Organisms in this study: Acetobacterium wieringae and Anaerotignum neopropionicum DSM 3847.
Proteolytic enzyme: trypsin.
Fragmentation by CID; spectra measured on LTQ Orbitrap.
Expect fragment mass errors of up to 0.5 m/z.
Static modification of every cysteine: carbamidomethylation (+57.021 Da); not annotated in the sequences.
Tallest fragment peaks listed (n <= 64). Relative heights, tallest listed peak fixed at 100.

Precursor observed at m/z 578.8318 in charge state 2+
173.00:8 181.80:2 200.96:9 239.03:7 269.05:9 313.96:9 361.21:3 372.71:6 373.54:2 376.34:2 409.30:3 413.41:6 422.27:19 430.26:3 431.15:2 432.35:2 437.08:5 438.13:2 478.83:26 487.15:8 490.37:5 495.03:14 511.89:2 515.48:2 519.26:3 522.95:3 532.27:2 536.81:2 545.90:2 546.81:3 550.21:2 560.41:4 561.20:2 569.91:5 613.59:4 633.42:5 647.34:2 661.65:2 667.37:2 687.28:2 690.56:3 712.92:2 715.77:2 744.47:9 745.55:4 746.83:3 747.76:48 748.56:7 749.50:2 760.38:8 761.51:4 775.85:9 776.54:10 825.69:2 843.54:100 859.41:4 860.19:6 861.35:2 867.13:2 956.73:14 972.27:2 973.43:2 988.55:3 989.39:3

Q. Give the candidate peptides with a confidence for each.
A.
1. SLLPLTELDR, probability 0.99

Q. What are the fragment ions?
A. 843.54 (y7) | 478.83 (y8^2) | 422.27 (y7^2) | 956.73 (y8) | 200.96 (b2) | 633.42 (y5) | 569.91 (p-H2O^2) | 532.27 (y4)

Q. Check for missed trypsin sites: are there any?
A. None present.